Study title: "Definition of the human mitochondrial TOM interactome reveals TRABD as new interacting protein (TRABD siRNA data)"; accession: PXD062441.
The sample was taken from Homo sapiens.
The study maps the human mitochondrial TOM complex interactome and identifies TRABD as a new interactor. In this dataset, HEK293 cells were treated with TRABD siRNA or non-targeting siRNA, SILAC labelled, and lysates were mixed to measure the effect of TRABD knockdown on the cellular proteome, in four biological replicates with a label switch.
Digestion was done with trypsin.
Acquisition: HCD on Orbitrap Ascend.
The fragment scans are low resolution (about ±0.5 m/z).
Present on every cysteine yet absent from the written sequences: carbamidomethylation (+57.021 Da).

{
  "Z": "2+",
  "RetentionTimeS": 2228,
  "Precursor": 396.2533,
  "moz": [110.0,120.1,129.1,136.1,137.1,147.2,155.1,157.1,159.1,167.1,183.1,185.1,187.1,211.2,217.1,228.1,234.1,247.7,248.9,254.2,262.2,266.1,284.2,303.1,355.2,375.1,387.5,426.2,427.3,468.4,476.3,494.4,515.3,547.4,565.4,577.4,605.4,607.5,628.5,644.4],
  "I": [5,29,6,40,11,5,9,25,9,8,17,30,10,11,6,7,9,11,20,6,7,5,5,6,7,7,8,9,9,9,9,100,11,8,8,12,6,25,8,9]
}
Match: SPLPIVR(+10.01), fair, 80%
Precursor neutral mass: 790.492 Da
Ion assignments:
a2 157.1
b2 or y1 185.1
y4(2+) 247.7
y2-H2O 266.1
y2 284.2
precursor-H2O(2+) 387.5
y4 494.4
y5 607.5